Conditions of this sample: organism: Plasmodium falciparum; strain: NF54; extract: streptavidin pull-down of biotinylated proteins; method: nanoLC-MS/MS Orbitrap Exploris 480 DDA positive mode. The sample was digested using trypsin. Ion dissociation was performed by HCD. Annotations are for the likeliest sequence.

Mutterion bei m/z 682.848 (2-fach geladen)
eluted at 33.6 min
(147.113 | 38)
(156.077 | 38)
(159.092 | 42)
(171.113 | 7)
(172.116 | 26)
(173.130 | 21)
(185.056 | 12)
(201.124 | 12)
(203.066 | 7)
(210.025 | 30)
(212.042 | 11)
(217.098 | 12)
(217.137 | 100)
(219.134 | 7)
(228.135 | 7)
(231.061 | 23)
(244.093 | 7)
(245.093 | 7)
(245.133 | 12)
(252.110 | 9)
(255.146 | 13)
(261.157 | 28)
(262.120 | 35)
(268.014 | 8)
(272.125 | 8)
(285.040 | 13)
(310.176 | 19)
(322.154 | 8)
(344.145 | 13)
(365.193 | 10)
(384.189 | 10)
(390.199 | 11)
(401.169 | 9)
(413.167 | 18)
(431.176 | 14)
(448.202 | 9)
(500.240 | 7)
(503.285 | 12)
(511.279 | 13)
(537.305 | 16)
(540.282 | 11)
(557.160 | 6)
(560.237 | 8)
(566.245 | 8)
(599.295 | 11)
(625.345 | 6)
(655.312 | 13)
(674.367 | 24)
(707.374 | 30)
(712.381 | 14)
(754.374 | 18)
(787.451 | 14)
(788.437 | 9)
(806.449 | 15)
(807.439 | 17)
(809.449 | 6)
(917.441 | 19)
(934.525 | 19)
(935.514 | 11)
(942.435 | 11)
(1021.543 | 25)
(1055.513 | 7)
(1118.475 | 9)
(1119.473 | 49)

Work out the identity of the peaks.
147.113 → y1 +K
310.176 → y2 +Y
537.305 → y4 +NI
674.367 → y5 +H
787.451 → y6 +L
934.525 → y7 +F
1021.543 → y8 +S
511.279 → y8++
231.061 → b2 +DD
344.145 → b3 +L
431.176 → b4 +S
942.435 → b8
1055.513 → b9 +I
413.167 → b4-H2O
560.237 → b5-H2O
203.066 → a2
365.193 → internal-LHN

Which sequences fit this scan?
DDLSFLHNIYK, probability 0.99

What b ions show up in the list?
b2, b3, b4, b8 and b9.

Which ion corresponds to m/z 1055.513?
At m/z 1055.513 the ion is b9, which denotes the first 9 residues (DDLSFLHNI), charge 1+.

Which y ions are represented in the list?
y1, y2, y4, y5, y6, y7 and y8.